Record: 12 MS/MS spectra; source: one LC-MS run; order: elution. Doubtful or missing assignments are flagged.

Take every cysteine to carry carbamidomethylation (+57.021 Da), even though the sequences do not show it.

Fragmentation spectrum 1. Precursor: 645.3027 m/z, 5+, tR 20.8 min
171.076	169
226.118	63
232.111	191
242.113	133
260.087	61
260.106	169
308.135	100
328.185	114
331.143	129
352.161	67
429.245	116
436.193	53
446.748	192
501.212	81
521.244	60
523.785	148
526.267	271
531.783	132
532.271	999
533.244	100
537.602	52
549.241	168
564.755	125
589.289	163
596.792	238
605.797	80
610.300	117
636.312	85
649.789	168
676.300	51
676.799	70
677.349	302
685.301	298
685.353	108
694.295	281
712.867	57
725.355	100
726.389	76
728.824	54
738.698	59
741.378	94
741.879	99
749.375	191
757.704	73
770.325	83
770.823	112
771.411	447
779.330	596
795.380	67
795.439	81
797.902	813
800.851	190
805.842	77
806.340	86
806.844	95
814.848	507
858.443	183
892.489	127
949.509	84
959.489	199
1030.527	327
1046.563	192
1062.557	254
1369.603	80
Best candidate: DGSP(ox)GGKGDRGENGSP(ox)GAP(ox)GAP(ox)GHPGPP(ox)GPVGPAGK (speculative) / DGSP(ox)GGKGDRGENGSP(ox)GAP(ox)GAPGHP(ox)GPP(ox)GPVGPAGK (speculative)
Peaks accounted for for the first candidate: 429.245 is y5, 795.439 is y9, 892.489 is y10, 446.748 is y10^2+, 949.509 is y11, 1046.563 is y12, 523.785 is y12^2+, 677.349 is y15^2+, 712.867 is y16^2+, 741.378 is y17^2+, 797.902 is y18^2+, 532.271 is y18^3+, 260.087 is b3, 694.295 is b15^2+, 779.330 is b17^2+, 814.848 is b18^2+, 770.325 is b17-H2O^2+, 770.823 is b17-NH3^2+, 805.842 is b18-H2O^2+, 806.340 is b18-NH3^2+, 171.076 is P(ox)G internal, 226.118 is GPA internal, 242.113 is P(ox)GA internal, 308.135 is P(ox)GH internal, 549.241 is P(ox)GAP(ox)GH internal, 741.879 is y17^2+ M+1, 806.844 is b18-NH3^2+ M+1

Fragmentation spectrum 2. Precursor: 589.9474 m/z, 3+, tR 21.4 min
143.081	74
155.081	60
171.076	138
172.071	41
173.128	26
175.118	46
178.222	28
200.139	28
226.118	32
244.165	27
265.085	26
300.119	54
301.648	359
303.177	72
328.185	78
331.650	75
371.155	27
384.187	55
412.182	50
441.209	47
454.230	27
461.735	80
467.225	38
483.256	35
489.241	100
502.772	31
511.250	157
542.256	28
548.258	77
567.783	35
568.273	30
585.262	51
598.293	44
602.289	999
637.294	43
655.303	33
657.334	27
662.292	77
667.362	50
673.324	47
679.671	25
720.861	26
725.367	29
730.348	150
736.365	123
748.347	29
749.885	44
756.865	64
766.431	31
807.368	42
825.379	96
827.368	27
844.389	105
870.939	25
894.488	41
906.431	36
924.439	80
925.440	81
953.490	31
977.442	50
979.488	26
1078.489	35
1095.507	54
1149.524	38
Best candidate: GP(ox)P(ox)GAVGSP(ox)GVNGAP(ox)GEAGR (fair)
Peaks accounted for: 175.118 is y1, 303.177 is y3, 489.241 is y5, 602.289 is y6, 301.648 is y6^2+, 673.324 is y7, 730.348 is y8, 844.389 is y9, 171.076 is b2, 412.182 is b5, 511.250 is b6, 568.273 is b7, 655.303 is b8, 825.379 is b10, 924.439 is b11, 1095.507 is b13, 585.262 is y6-NH3, 827.368 is y9-NH3, 925.440 is y10-H2O, 548.258 is y12-H2O^2+, 637.294 is b8-H2O, 807.368 is b10-H2O, 906.431 is b11-H2O, 1149.524 is b14-NH3, 143.081 is a2, 384.187 is a5, 483.256 is a6, 172.071 is NG internal, 300.119 is P(ox)GE internal, 371.155 is AP(ox)GE internal, 441.209 is P(ox)GVNG internal, 454.230 is P(ox)P(ox)GAV internal

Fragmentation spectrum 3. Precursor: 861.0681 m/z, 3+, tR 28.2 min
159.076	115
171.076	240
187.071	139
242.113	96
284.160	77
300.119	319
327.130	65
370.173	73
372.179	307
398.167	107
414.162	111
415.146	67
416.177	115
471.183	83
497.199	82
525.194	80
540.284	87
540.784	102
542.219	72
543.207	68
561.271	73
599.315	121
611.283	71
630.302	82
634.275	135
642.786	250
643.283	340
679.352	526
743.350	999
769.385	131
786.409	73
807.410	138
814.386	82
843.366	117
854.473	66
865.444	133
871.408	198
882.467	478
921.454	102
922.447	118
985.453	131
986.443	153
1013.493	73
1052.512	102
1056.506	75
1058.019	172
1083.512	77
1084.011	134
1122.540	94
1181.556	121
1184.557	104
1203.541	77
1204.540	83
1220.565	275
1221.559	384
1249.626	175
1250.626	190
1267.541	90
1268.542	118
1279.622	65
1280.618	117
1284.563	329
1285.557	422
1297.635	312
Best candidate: GETGAP(ox)GLKGENGLP(ox)GENGAP(ox)GPM(ox)GPR (speculative) / GETGAP(ox)GLKGENGLP(ox)GENGAP(ox)GPMGP(ox)R (speculative) / GETGAP(ox)GLKGENGLP(ox)GENGAP(ox)GP(ox)MGPR (speculative)
Peaks accounted for for the first candidate: 630.302 is y6, 743.350 is y7, 372.179 is y7^2+, 814.386 is y8, 871.408 is y9, 985.453 is y10, 1284.563 is y13, 642.786 is y13^2+, 1083.512 is y22^2+, 187.071 is b2, 416.177 is b5, 1013.493 is b11, 1184.557 is b13, 1297.635 is b14, 679.352 is y7-CH4SO, 807.410 is y9-CH4SO, 921.454 is y10-CH4SO, 1220.565 is y13-CH4SO, 1267.541 is y13-NH3, 634.275 is y13-NH3^2+, 327.130 is b4-H2O, 398.167 is b5-H2O, 1279.622 is b14-H2O, 1280.618 is b14-NH3, 159.076 is a2, 242.113 is GAP(ox) internal, 284.160 is P(ox)GL internal, 300.119 is P(ox)GE internal, 414.162 is P(ox)GEN internal, 471.183 is P(ox)GENG internal, 542.219 is P(ox)GENGA internal, 643.283 is y13^2+ M+1, 1084.011 is y22^2+ M+1, 1221.559 is y13-CH4SO M+1, 1268.542 is y13-NH3 M+1, 1285.557 is y13 M+1

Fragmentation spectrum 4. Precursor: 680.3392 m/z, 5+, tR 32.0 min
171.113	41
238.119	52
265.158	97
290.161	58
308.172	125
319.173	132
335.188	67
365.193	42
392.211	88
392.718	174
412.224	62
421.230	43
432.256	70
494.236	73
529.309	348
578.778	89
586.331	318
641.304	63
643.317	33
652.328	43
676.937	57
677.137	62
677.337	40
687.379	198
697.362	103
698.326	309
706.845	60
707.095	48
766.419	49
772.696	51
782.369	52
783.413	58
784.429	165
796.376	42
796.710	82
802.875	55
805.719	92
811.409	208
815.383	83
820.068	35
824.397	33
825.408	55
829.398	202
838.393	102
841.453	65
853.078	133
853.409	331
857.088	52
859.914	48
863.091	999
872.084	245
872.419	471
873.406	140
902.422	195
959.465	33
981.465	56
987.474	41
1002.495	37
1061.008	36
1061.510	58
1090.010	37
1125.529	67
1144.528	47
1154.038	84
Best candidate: GLHGEFGLP(ox)GPAGPRGERGP(ox)P(ox)GESGAAGPTGPIGSR (speculative) / GLHGEFGLP(ox)GPAGP(ox)RGERGPP(ox)GESGAAGPTGPIGSR (speculative) / GLHGEFGLP(ox)GP(ox)AGPRGERGPP(ox)GESGAAGPTGPIGSR (speculative)
Peaks accounted for for the first candidate: 319.173 is y3, 432.256 is y4, 529.309 is y5, 265.158 is y5^2+, 586.331 is y6, 687.379 is y7, 784.429 is y8, 392.718 is y8^2+, 841.453 is y9, 421.230 is y9^2+, 825.408 is y27^3+, 863.091 is y28^3+, 171.113 is b2, 308.172 is b3, 365.193 is b4, 494.236 is b5, 641.304 is b6, 698.326 is b7, 811.409 is b8, 652.328 is b14^2+, 805.719 is b25^3+, 829.398 is b26^3+, 853.078 is b27^3+, 872.084 is b28^3+, 335.188 is y7-H2O^2+, 766.419 is y8-H2O, 412.224 is y9-H2O^2+, 290.161 is b3-H2O, 643.317 is b14-H2O^2+, 783.413 is a8, 676.937 is parent-NH3^5+, 677.137 is parent-NH3^5+ M+1, 677.337 is parent-NH3^5+ M+2, 853.409 is b27^3+ M+1, 872.419 is b28^3+ M+1

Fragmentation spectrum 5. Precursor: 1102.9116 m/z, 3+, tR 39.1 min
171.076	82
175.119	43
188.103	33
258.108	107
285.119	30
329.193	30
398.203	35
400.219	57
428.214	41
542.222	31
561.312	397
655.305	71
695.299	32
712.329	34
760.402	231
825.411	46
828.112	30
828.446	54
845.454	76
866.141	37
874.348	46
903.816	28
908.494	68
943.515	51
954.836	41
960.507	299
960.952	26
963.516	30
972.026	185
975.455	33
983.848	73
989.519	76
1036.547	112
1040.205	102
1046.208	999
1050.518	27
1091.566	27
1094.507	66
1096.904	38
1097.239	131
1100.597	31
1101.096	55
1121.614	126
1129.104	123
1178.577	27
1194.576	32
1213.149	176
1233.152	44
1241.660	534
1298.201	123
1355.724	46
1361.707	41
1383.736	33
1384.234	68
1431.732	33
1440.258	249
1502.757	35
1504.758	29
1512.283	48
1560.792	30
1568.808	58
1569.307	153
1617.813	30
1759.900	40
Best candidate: GLP(ox)GSP(ox)GNIGPAGKEGPVGLP(ox)GIDGRP(ox)GPIGPAGAR (fair)
Peaks accounted for: 175.119 is y1, 908.494 is y10, 1121.614 is y12, 561.312 is y12^2+, 760.402 is y16^2+, 845.454 is y18^2+, 943.515 is y20^2+, 972.026 is y21^2+, 1036.547 is y22^2+, 1100.597 is y23^2+, 1129.104 is y24^2+, 1213.149 is y26^2+, 1241.660 is y27^2+, 1298.201 is y28^2+, 1383.736 is y30^2+, 1440.258 is y31^2+, 1512.283 is y33^2+, 1568.808 is y34^2+, 1046.208 is y34^3+, 428.214 is b5, 712.329 is b8, 825.411 is b9, 1050.518 is b12, 1617.813 is b18, 963.516 is y21-NH3^2+, 1233.152 is y27-NH3^2+, 1431.732 is y31-NH3^2+, 695.299 is b8-NH3, 400.219 is a5, 1096.904 is parent-H2O^3+, 1097.239 is parent-NH3^3+, 171.076 is P(ox)G internal, 258.108 is P(ox)GS internal, 285.119 is P(ox)GN internal, 398.203 is P(ox)GNI internal, 542.222 is P(ox)GSP(ox)GN internal, 1101.096 is y23^2+ M+1, 1384.234 is y30^2+ M+1, 1569.307 is y34^2+ M+1

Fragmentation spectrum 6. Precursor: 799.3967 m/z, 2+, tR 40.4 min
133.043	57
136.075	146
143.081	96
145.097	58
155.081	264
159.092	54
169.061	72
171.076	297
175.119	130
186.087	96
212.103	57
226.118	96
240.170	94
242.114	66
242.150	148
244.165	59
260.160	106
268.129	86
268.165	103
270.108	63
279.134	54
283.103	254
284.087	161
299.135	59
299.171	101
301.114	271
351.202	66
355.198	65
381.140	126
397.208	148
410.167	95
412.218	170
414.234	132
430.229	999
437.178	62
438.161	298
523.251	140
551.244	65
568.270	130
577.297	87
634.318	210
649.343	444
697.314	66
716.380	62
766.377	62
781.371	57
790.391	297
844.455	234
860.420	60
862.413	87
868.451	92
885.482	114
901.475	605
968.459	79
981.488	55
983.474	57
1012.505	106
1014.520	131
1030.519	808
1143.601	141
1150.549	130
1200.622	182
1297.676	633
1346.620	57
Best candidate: QGDPGIEGPIGFP(ox)GP(ox)K (fair)
Peaks accounted for: 260.160 is y2, 430.229 is y4, 577.297 is y5, 634.318 is y6, 844.455 is y8, 901.475 is y9, 1030.519 is y10, 1143.601 is y11, 1200.622 is y12, 1297.676 is y13, 649.343 is y13^2+, 186.087 is b2, 301.114 is b3, 568.270 is b6, 697.314 is b7, 242.150 is y2-H2O, 299.171 is y3-H2O, 412.218 is y4-H2O, 1012.505 is y10-H2O, 169.061 is b2-NH3, 283.103 is b3-H2O, 284.087 is b3-NH3, 381.140 is b4-NH3, 437.178 is b5-H2O, 438.161 is b5-NH3, 551.244 is b6-NH3, 1150.549 is b12-H2O, 790.391 is parent-H2O^2+, 143.081 is P(ox)G-CO internal, 155.081 is PG internal, 171.076 is P(ox)G internal, 268.165 is PGI internal, 270.108 is GDP internal, 397.208 is PGIE internal

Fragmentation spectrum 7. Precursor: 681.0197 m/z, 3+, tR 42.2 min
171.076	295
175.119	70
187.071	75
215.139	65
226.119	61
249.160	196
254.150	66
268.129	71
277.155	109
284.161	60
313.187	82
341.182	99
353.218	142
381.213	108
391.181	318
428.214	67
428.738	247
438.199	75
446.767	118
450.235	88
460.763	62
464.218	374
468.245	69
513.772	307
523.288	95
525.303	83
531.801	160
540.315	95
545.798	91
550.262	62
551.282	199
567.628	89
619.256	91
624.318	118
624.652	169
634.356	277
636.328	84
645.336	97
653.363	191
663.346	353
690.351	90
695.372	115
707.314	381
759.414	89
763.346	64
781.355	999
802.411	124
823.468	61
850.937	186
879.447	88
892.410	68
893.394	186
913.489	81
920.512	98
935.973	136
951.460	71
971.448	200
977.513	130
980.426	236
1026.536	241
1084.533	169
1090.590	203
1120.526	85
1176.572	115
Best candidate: GLP(ox)GPP(ox)GIKGP(ox)AGIP(ox)GFP(ox)GM(ox)K (speculative) / GLP(ox)GP(ox)P(ox)GIKGPAGIP(ox)GFP(ox)GM(ox)K (speculative)
Peaks accounted for for the first candidate: 464.218 is y4, 781.355 is y7, 391.181 is y7^2+, 951.460 is y9, 802.411 is y16^2+, 850.937 is y17^2+, 879.447 is y18^2+, 935.973 is y19^2+, 624.318 is y19^3+, 284.161 is b3, 341.182 is b4, 551.282 is b6, 1090.590 is b12, 545.798 is b12^2+, 313.187 is a4, 523.288 is a6, 268.129 is P(ox)GP internal, 381.213 is LP(ox)GP internal, 438.199 is P(ox)GPP(ox)G internal, 468.245 is P(ox)AGIP(ox) internal, 624.652 is y19^3+ M+1

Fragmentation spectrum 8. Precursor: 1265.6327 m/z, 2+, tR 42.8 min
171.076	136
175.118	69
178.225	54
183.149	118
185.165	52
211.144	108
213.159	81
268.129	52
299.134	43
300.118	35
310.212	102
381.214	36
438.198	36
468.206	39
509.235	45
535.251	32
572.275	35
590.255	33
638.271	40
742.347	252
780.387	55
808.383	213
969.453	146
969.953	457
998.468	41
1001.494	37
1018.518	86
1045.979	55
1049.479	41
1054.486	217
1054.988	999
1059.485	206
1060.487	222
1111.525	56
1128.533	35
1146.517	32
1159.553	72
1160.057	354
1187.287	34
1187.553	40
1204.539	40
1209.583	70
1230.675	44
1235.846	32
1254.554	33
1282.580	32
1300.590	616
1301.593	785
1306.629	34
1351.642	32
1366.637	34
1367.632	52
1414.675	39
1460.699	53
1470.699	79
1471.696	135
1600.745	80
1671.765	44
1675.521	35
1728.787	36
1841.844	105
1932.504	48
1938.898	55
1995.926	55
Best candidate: IVPLP(ox)GPP(ox)GAEGLPGSP(ox)GFP(ox)GPQGDR (speculative)
Peaks accounted for: 175.118 is y1, 572.275 is y5, 742.347 is y7, 1059.485 is y10, 1146.517 is y11, 1300.590 is y13, 1470.699 is y15, 969.453 is y20^2+, 1054.486 is y22^2+, 1159.553 is y24^2+, 213.159 is b2, 310.212 is b3, 1230.675 is b13, 1282.580 is y13-H2O, 1045.979 is y22-NH3^2+, 185.165 is a2, 268.129 is P(ox)GP internal, 381.214 is PLP(ox)G internal, 438.198 is P(ox)GPP(ox)G internal, 468.206 is PP(ox)GAE internal, 509.235 is P(ox)GPP(ox)GA internal, 1060.487 is y10 M+1, 1301.593 is y13 M+1, 1471.696 is y15 M+1

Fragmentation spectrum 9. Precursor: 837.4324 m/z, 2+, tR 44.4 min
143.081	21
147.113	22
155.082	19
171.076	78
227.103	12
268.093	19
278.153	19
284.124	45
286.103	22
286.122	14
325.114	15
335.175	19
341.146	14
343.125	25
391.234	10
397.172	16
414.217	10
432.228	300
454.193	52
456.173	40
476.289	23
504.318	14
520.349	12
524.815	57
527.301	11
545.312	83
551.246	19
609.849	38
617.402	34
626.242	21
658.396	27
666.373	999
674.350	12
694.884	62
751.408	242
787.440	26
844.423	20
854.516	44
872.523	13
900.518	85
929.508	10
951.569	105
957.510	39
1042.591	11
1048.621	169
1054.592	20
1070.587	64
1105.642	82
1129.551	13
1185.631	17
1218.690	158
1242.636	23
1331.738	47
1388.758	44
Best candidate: GDP(ox)GP(ox)P(ox)GPPPVILPGMK (good)
Mods: oxidation on P3, oxidation on P5 and oxidation on P6 | Elemental formula: C75H120N18O23S | Error: +0.5 ppm
Peaks accounted for: 147.113 is y1, 278.153 is y2, 335.175 is y3, 432.228 is y4, 545.312 is y5, 658.396 is y6, 854.516 is y8, 951.569 is y9, 476.289 is y9^2+, 1048.621 is y10, 524.815 is y10^2+, 1105.642 is y11, 1218.690 is y12, 609.849 is y12^2+, 1331.738 is y13, 666.373 is y13^2+, 1388.758 is y14, 694.884 is y14^2+, 751.408 is y15^2+, 286.103 is b3, 343.125 is b4, 456.173 is b5, 626.242 is b7, 1129.551 is b12, 1242.636 is b13, 414.217 is y4-H2O, 268.093 is b3-H2O, 325.114 is b4-H2O, 143.081 is P(ox)G-CO internal, 155.082 is GP internal, 171.076 is P(ox)G internal, 227.103 is P(ox)P(ox) internal, 284.124 is P(ox)GP(ox) internal, 286.122 is PGM internal, 341.146 is GP(ox)P(ox)G internal, 391.234 is PPPV internal, 397.172 is P(ox)GP(ox)P(ox) internal, 454.193 is P(ox)GP(ox)P(ox)G internal, 504.318 is PPPVI internal, 520.349 is PPVIL internal, 551.246 is P(ox)GP(ox)P(ox)GP internal, 617.402 is PPPVIL internal

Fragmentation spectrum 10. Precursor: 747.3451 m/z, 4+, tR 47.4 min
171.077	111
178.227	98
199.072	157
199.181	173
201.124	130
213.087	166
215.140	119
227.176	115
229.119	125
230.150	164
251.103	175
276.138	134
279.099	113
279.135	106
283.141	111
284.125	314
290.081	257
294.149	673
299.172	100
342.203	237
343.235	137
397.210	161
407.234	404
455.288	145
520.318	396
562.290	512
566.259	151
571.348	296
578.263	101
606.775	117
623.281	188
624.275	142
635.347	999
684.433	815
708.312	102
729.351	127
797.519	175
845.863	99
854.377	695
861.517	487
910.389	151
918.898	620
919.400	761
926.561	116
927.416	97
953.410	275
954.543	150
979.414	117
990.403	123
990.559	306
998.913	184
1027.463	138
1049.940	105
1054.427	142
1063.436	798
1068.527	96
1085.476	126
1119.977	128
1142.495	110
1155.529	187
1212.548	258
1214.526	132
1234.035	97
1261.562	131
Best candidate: GPEGPQGPP(ox)GHQGPP(ox)GP(ox)DECEILDIIM(ox)K (speculative) / GPEGPQGPP(ox)GHQGP(ox)P(ox)GPDECEILDIIM(ox)K (speculative)
Peaks accounted for for the first candidate: 294.149 is y2, 407.234 is y3, 520.318 is y4, 635.347 is y5, 861.517 is y7, 990.559 is y8, 284.125 is b3, 566.259 is b6, 623.281 is b7, 1027.463 is b11, 1155.529 is b12, 578.263 is b12^2+, 1212.548 is b13, 606.775 is b13^2+, 854.377 is b18^2+, 918.898 is b19^2+, 998.913 is b20^2+, 1063.436 is b21^2+, 1119.977 is b22^2+, 1234.035 is b24^2+, 230.150 is y2-CH4SO, 276.138 is y2-H2O, 343.235 is y3-CH4SO, 571.348 is y5-CH4SO, 684.433 is y6-CH4SO, 797.519 is y7-CH4SO, 926.561 is y8-CH4SO, 845.863 is b18-NH3^2+, 910.389 is b19-NH3^2+, 990.403 is b20-NH3^2+, 1054.427 is b21-H2O^2+, 171.077 is P(ox)G internal, 199.181 is IL-CO internal, 201.124 is LD-CO internal, 227.176 is IL internal, 229.119 is LD internal, 283.141 is GPQ internal, 290.081 is EC internal, 342.203 is ILD internal, 455.288 is ILDI internal, 919.400 is b19^2+ M+1

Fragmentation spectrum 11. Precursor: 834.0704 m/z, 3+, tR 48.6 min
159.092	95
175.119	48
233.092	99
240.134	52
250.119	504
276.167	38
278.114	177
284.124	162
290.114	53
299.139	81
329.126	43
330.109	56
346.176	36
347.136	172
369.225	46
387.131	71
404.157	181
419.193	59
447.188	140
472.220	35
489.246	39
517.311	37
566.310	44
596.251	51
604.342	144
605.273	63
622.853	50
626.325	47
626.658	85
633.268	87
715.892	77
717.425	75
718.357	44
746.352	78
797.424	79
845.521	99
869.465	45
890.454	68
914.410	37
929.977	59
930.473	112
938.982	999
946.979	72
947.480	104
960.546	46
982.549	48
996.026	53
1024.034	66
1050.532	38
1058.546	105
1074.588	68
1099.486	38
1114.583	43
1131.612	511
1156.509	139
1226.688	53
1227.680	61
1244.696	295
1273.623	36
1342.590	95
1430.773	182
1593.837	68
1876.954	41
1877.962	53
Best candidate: no peptide assigned

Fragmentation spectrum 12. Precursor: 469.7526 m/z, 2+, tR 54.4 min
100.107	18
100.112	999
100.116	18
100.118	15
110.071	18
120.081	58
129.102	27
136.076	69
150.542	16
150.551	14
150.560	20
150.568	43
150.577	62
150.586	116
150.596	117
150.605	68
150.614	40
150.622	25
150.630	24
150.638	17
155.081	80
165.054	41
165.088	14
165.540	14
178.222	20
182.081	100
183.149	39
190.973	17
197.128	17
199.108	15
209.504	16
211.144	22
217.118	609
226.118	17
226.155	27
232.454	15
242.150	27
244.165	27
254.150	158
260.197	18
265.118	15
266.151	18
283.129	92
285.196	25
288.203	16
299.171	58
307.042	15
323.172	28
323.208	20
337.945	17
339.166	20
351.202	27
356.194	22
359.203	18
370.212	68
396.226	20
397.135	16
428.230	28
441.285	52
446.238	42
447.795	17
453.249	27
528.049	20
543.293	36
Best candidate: QGIFPITY (fair)
Peaks accounted for: 182.081 is y1, 283.129 is y2, 299.171 is b3, 446.238 is b4, 543.293 is b5, 265.118 is y2-H2O, 428.230 is b4-H2O, 120.081 is immonium F, 136.076 is immonium Y

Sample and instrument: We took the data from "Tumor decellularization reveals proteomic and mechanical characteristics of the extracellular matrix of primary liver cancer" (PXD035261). Species sampled: Homo sapiens. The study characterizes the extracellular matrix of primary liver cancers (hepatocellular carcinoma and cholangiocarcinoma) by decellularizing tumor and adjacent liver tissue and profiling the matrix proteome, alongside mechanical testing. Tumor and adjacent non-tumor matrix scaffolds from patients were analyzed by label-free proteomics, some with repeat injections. The proteins had been digested by trypsin. Which instrument and fragmentation? Orbitrap Fusion Lumos and HCD.